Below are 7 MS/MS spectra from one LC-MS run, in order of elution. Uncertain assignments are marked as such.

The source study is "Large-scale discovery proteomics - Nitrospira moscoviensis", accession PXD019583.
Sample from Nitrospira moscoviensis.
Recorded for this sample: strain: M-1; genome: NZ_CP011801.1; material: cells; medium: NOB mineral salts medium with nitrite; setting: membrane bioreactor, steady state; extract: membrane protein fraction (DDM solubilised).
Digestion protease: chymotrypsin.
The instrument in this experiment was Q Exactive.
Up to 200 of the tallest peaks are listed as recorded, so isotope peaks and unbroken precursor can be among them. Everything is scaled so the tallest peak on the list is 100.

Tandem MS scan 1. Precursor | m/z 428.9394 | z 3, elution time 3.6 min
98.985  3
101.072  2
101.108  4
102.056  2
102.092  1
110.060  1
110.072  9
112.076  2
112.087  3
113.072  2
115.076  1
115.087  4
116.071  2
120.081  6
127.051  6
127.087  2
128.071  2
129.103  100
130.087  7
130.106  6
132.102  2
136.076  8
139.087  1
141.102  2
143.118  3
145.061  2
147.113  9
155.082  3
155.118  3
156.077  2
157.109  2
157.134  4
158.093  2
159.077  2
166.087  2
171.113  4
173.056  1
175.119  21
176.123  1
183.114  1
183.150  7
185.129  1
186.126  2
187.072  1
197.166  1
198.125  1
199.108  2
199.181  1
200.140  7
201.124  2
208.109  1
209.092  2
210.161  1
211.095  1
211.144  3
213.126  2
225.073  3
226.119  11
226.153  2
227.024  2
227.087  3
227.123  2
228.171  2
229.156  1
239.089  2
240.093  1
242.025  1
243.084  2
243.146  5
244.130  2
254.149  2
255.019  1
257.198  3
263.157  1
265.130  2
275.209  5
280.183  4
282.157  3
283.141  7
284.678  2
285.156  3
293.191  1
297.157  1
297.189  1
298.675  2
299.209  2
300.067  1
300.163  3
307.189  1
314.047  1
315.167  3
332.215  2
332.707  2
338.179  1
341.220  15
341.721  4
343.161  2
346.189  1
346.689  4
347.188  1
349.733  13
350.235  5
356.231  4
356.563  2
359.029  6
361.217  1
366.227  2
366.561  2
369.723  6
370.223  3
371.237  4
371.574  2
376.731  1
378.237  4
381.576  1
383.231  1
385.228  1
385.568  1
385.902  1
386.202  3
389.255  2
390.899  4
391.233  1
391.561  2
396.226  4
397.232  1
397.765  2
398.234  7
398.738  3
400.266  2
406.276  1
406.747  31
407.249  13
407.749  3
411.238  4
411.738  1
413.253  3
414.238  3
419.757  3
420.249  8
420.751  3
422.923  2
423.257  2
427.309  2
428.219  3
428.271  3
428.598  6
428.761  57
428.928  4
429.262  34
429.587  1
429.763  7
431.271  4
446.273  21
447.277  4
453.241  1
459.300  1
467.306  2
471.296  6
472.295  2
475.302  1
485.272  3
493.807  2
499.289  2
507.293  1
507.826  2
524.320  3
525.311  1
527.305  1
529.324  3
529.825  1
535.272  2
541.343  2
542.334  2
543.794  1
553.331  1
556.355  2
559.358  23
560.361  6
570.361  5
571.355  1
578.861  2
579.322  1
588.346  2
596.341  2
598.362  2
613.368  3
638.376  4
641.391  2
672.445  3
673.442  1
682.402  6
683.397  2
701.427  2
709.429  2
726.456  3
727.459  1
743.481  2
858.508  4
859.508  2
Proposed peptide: KVAKDAILGNKK (99%)
Modified residues: none | Chemical formula: C57H105N17O16 | Intensity explained: 31% | Protein: Viral histone-like protein (hupB, A0A0K2GIF8) | Protein's organism: Nitrospira moscoviensis | Peptide ends: one end was not made by the enzyme | Residues whose order the peaks leave open: none
Explained peaks: 147.113 y1 +K, 275.209 y2 +K, 389.255 y3 +N, 446.273 y4 +G, 559.358 y5 +L, 280.183 y5(2+), 672.445 y6 +I, 743.481 y7 +A, 858.508 y8 +D, 493.807 y9(2+) +K, 529.324 y10(2+) +A, 578.861 y11(2+) +V, 228.171 b2 +KV, 299.209 b3 +A, 427.309 b4 +K, 542.334 b5 +D, 613.368 b6 +A, 307.189 b6(2+), 726.456 b7 +I, 129.103 y1-H2O, 130.087 y1-NH3, 257.198 y2-H2O, 210.161 b2-H2O, 211.144 b2-NH3, 141.102 b3-H2O(2+), 524.320 b5-H2O, 525.311 b5-NH3, 263.157 b5-NH3(2+), 596.341 b6-NH3, 298.675 b6-NH3(2+), 709.429 b7-NH3, 101.108 a1, 423.257 precursor-NH3(3+), 285.156 int LGN, 315.167 int AKD, 413.253 int LGNK, 414.238 int VAKD, 130.106 y1-H2O isotope, 447.277 y4 isotope, 529.825 y10(2+) isotope, 560.361 y5 isotope, 727.459 b7 isotope, 859.508 y8 isotope

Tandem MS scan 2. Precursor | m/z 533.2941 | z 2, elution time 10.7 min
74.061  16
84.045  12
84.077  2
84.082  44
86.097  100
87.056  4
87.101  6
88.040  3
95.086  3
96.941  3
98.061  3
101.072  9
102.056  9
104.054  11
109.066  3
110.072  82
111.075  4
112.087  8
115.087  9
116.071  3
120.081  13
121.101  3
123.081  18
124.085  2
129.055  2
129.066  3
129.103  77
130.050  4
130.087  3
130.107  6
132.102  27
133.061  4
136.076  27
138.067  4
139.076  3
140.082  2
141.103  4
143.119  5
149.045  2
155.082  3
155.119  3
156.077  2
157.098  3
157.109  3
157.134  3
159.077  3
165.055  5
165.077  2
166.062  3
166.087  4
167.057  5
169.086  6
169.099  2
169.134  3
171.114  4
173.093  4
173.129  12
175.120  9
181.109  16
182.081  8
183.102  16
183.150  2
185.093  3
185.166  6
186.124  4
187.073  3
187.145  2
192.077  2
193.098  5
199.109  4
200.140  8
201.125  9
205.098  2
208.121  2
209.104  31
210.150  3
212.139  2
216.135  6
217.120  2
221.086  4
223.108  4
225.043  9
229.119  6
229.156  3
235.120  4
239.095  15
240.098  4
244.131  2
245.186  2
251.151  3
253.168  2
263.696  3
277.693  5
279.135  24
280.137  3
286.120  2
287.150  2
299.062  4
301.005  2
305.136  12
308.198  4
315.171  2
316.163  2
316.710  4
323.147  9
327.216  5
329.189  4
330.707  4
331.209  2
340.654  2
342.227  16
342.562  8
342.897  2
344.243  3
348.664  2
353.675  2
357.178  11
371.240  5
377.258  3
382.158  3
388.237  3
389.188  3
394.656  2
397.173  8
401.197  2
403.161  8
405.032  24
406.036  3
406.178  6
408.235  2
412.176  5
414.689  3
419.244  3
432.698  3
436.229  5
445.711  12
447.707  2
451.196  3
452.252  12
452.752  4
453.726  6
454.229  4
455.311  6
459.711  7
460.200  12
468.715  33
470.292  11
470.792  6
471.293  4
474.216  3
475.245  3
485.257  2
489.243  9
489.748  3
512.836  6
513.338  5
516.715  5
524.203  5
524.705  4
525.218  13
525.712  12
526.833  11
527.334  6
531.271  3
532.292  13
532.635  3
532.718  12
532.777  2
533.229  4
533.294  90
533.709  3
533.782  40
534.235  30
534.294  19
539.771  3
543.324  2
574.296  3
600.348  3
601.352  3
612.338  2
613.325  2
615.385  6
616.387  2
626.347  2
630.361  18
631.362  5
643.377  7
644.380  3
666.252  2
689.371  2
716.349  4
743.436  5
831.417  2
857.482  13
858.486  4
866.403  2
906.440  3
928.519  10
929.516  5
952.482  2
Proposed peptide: HANLPTVTGR (85%)
Modified residues: none | Chemical formula: C45H76N16O14 | Intensity explained: 29% | Protein: Dihydroxy-acid dehydratase (ilvD, A0A0K2GGT9) | Protein's organism: Nitrospira moscoviensis | Peptide ends: one end was not made by the enzyme | Residues whose order the peaks leave open: P5-G9
Explained peaks: 175.120 y1 +R, 630.361 y6, 743.436 y7 +L, 857.482 y8 +N, 928.519 y9 +A, 209.104 b2 +HA, 323.147 b3 +N, 436.229 b4 +L, 157.109 y1-H2O, 315.171 y3-H2O, 316.163 y3-NH3, 612.338 y6-H2O, 613.325 y6-NH3, 305.136 b3-H2O, 181.109 a2, 408.235 a4, 533.294 precursor(2+), 74.061 imm T, 86.097 imm L/I, 87.056 imm N, 110.072 imm H, 112.087 imm R-NH3, 87.101 imm L/I isotope, 111.075 imm H isotope, 631.362 y6 isotope, 858.486 y8 isotope, 929.516 y9 isotope

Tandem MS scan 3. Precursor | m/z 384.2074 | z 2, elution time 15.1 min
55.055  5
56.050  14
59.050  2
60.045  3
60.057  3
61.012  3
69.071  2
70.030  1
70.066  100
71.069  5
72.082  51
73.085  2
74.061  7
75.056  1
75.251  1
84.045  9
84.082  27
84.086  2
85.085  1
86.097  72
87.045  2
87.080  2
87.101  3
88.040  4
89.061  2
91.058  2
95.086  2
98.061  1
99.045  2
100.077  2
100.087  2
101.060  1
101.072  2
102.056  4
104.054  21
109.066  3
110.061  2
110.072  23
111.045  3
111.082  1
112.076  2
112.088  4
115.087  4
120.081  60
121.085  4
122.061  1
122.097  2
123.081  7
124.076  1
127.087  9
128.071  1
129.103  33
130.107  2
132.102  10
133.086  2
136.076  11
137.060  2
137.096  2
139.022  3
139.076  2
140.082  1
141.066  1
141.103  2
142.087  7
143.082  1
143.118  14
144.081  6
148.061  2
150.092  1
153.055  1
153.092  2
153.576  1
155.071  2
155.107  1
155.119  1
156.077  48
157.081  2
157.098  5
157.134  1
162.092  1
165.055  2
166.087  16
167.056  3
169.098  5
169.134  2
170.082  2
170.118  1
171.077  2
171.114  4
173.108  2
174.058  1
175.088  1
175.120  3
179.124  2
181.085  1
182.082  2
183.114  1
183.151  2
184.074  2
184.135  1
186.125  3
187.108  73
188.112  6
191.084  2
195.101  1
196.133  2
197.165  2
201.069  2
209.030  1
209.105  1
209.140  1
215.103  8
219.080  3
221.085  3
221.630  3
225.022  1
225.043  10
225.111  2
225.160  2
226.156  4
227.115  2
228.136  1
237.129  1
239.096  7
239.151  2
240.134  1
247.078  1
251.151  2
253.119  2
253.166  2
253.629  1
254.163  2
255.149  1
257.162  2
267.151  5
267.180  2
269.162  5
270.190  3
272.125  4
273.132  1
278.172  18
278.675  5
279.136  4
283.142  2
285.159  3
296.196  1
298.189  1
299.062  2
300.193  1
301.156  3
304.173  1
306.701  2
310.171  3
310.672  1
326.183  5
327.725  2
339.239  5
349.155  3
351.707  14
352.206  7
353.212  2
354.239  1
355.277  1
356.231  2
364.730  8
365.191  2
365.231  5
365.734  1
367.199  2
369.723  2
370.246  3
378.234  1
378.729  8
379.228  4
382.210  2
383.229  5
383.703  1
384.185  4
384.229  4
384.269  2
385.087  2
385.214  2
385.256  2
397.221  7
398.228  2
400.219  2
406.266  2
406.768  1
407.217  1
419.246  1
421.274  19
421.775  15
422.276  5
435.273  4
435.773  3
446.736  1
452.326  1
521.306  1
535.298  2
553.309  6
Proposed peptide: DVGVAGLH (40%); else DVGVAGIH (40%)
Explained peaks (best match): 156.077 y1 +H, 269.162 y2 +L, 326.183 y3 +G, 397.221 y4 +A, 553.309 y6 +GV, 215.103 b2 +DV, 272.125 b3 +G, 251.151 y2-H2O, 88.040 a1, 187.108 a2, 228.136 int GVA, 285.159 int GVAG, 72.082 imm V, 86.097 imm L/I, 110.072 imm H, 73.085 imm V isotope, 87.101 imm L/I isotope, 157.081 y1 isotope, 188.112 a2 isotope, 398.228 y4 isotope

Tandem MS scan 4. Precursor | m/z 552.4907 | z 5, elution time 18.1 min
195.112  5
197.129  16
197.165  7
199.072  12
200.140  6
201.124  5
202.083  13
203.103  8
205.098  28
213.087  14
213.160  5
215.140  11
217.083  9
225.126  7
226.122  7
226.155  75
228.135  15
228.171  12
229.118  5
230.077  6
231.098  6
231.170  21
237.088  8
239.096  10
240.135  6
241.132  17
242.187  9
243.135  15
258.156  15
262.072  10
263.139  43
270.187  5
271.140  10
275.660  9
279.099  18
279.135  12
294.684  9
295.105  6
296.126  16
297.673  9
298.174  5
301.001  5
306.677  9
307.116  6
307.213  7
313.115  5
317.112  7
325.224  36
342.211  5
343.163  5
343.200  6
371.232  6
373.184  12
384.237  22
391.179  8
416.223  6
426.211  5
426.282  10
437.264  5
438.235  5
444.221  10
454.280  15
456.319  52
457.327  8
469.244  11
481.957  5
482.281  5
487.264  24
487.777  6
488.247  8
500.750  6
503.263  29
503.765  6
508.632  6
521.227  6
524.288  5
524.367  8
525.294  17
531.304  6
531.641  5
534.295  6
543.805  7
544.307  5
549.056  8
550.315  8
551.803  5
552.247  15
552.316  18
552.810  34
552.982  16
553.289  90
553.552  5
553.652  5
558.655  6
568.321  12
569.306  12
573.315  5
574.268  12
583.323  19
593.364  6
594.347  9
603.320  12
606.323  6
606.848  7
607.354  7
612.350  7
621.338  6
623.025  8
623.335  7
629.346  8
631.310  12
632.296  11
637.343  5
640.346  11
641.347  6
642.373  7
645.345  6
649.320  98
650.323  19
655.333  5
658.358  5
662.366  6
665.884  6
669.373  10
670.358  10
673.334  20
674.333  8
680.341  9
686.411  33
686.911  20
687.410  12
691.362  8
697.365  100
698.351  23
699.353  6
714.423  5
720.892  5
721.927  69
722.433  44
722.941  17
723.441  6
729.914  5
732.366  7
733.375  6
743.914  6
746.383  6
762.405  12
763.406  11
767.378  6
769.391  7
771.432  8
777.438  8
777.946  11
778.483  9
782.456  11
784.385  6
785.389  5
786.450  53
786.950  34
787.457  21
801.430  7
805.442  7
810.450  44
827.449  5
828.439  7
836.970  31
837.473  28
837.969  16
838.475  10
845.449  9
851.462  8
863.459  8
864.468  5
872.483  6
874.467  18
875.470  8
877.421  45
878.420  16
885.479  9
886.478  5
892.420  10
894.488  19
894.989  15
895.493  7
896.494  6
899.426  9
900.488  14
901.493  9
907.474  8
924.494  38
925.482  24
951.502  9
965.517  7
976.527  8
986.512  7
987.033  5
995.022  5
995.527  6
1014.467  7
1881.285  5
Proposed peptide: ADTRPVESNDTEAGKSSNRRIEIVL isolated at M+1 (90%)
Modified residues: none | Chemical formula: C113H193N37O43 | Intensity explained: 22% | Protein: OmpA-like domain-containing protein (NITMOv2_2507, A0A0K2GD97) | Protein's organism: Nitrospira moscoviensis | Residues whose order the peaks leave open: A1-R4, G14-I23, V24-L25
Explained peaks: 231.170 y2 +VL, 686.411 y12(2+), 721.927 y13(2+) +A, 786.450 y14(2+) +E, 836.970 y15(2+) +T, 894.488 y16(2+) +D, 951.502 y17(2+) +N, 995.022 y18(2+) +S, 444.221 b4, 271.140 b5(2+) +P, 640.346 b6 +V, 769.391 b7 +E, 213.160 y2-H2O, 777.438 y14-H2O(2+), 777.946 y14-NH3(2+), 885.479 y16-H2O(2+), 986.512 y18-NH3(2+), 426.211 b4-H2O, 416.223 a4, 612.350 a6, 641.347 b6 isotope, 686.911 y12(2+) isotope, 687.410 y12(2+) 2nd isotope, 722.433 y13(2+) isotope, 722.941 y13(2+) 2nd isotope, 723.441 y13(2+) 3rd isotope, 786.950 y14(2+) isotope, 787.457 y14(2+) 2nd isotope, 837.473 y15(2+) isotope, 837.969 y15(2+) 2nd isotope, 838.475 y15(2+) 3rd isotope, 894.989 y16(2+) isotope, 895.493 y16(2+) 2nd isotope, 995.527 y18(2+) isotope

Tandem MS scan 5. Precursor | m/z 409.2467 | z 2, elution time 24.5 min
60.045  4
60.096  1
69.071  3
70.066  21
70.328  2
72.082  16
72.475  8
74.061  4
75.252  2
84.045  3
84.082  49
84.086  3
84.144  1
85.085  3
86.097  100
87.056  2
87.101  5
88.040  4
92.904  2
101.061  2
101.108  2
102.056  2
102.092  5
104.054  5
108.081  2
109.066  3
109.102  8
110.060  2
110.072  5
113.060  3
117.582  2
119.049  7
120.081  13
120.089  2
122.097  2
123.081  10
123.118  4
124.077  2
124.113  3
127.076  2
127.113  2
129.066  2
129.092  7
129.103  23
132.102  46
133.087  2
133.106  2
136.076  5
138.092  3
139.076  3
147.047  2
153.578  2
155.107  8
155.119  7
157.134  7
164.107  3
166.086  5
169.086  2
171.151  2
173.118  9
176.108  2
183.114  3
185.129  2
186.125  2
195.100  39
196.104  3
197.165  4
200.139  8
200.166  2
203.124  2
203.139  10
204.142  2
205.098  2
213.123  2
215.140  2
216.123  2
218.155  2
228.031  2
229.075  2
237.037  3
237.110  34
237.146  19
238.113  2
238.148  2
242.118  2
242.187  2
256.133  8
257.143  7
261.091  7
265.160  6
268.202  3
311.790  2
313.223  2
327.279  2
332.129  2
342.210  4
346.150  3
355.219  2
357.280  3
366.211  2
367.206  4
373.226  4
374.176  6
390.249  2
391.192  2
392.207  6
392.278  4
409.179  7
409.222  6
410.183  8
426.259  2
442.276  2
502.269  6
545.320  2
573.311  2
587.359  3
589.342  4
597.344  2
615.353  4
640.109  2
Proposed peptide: KLMEIAL (70%)
Explained peaks: 132.102 y1 +L, 203.139 y2 +A, 242.187 b2 +KL, 373.226 b3 +M, 502.269 b4 +E, 615.353 b5 +I, 185.129 y2-H2O, 355.219 b3-H2O, 597.344 b5-H2O, 101.108 a1, 587.359 a5, 374.176 int LME, 84.045 imm E-H2O, 84.082 imm K-NH3, 86.097 imm L/I, 102.056 imm E, 104.054 imm M, 85.085 imm K-NH3 isotope, 87.101 imm L/I isotope, 133.106 y1 isotope, 204.142 y2 isotope

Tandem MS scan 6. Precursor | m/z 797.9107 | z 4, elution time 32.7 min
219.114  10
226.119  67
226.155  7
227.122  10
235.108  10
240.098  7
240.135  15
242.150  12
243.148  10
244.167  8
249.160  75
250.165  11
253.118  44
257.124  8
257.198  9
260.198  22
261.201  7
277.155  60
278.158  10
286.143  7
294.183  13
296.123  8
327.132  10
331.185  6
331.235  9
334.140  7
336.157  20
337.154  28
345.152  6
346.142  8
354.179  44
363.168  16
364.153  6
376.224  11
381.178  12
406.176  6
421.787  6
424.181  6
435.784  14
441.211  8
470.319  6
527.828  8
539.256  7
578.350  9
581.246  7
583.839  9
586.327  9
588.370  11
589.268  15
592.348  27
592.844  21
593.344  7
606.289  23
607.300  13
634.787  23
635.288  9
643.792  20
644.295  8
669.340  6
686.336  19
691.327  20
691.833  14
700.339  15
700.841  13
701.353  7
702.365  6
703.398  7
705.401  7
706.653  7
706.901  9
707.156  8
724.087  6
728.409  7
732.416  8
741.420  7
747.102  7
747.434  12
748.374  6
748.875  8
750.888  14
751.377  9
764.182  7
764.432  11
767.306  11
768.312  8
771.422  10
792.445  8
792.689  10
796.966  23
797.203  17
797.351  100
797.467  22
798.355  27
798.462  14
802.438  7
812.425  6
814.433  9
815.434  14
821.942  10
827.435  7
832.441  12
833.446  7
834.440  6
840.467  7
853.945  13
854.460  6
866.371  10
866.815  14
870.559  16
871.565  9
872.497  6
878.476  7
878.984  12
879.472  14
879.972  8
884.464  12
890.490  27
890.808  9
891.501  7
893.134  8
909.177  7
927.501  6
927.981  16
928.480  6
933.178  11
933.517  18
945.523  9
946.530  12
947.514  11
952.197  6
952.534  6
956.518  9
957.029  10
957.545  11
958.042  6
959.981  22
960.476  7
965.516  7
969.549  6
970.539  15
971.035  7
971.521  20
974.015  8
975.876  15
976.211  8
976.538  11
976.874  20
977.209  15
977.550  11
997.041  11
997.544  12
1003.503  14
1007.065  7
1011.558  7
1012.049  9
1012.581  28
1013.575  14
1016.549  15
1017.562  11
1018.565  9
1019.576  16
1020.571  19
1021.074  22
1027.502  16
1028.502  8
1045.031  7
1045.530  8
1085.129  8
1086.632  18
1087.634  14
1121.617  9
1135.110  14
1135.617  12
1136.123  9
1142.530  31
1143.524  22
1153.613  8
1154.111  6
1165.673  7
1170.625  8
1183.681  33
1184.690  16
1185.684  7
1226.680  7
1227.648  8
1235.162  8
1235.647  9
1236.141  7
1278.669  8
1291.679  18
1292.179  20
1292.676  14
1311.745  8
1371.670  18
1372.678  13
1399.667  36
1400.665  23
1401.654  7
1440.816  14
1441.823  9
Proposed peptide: IYVADDRGHN[+0.9840]GSLPPVPRLPLPSEPQQSF isolated at M+1 (90%)
Modified residues: deamidation on N10 | Chemical formula: C143H219N39O44 | Intensity explained: 28% | Protein: Rieske iron-sulfur protein (NITMOv2_4519, A0A0K2GIW0) | Protein's organism: Nitrospira moscoviensis | Residues whose order the peaks leave open: I1-Y2, A4-H9, G11-S12, P15-L21, P22-E24, P25-Q26, S28-F29
Explained peaks: 253.118 y2 +SF, 381.178 y3 +Q, 606.289 y5 +PQ, 277.155 b2 +IY, 376.224 b3 +V, 1027.502 b9, 1142.530 b10 +N[+0.9840], 643.792 b12(2+) +GS, 1399.667 b13 +L, 700.339 b13(2+), 748.875 b14(2+) +P, 1135.110 b21(2+), 1291.679 b24(2+) +PSE, 235.108 y2-H2O, 363.168 y3-H2O, 364.153 y3-NH3, 589.268 y5-NH3, 634.787 b12-H2O(2+), 691.327 b13-H2O(2+), 249.160 a2, 1371.670 a13, 286.143 int VAD, 294.183 int PPV, 354.179 int PQQ, 441.211 int PQQS, 250.165 a2 isotope, 278.158 b2 isotope, 635.288 b12-H2O(2+) isotope, 644.295 b12(2+) isotope, 691.833 b13-H2O(2+) isotope, 700.841 b13(2+) isotope, 1028.502 b9 isotope, 1135.617 b21(2+) isotope, 1136.123 b21(2+) 2nd isotope, 1143.524 b10 isotope, 1292.179 b24(2+) isotope, 1292.676 b24(2+) 2nd isotope, 1372.678 a13 isotope, 1400.665 b13 isotope

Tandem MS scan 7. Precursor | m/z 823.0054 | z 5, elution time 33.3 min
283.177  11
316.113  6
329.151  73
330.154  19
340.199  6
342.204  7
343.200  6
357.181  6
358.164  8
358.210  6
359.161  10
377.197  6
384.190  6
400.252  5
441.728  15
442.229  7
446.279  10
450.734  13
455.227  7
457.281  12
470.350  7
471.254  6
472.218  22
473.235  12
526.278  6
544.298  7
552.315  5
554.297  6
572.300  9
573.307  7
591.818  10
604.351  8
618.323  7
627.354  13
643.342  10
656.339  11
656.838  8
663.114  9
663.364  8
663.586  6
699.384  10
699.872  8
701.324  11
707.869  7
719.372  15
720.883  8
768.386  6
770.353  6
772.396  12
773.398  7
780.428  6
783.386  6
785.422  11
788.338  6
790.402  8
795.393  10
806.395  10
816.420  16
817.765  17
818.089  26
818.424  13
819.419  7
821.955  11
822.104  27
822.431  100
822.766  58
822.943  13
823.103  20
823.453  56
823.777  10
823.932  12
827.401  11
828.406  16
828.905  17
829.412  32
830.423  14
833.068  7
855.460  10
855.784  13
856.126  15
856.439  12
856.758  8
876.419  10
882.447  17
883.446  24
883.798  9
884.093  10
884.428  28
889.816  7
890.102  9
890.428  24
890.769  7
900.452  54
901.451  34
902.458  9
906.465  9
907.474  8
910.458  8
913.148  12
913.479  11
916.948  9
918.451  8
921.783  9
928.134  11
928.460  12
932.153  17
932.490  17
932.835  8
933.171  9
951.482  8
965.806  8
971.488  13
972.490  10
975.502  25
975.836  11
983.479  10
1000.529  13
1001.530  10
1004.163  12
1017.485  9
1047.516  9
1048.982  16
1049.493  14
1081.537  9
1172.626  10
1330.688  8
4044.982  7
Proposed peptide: AREDTQKAPGKETGADYMM[+15.9949]KGTIATILDEADGTKAVFY isolated at M+2 (45%); else AREDTQKAPGKETGADYM[+15.9949]MKGTIATILDEADGTKAVFY isolated at M+2 (40%)
Protein: Penicillin-binding protein activator LpoB (NITMOv2_3177, A0A0K2GF46) | Protein's organism: Nitrospira moscoviensis
Explained peaks (best match): 329.151 y2 +FY, 627.354 y5 +KAV, 785.422 y7 +GT, 971.488 y9 +AD, 472.218 b4, 701.324 b6 +TQ, 829.412 b7 +K, 900.452 b8 +A, 450.734 b8(2+), 591.818 b11(2+) +PGK, 656.339 b12(2+) +E, 828.406 b16(2+), 1048.982 b19(2+) +YMM[+15.9949], 890.102 b25(3+), 882.447 b8-H2O, 441.728 b8-H2O(2+), 283.177 int PGK, 316.113 int DEA, 340.199 int TQK-H2O, 342.204 int ILD, 343.200 int GTIA, 358.164 int LDE, 358.210 int TQK, 446.279 int KAVF, 473.235 int DTQK, 330.154 y2 isotope, 442.229 b8-H2O(2+) isotope, 656.838 b12(2+) isotope, 828.905 b16(2+) isotope, 830.423 b7 isotope, 883.446 b8-H2O isotope, 901.451 b8 isotope, 902.458 b8 2nd isotope, 972.490 y9 isotope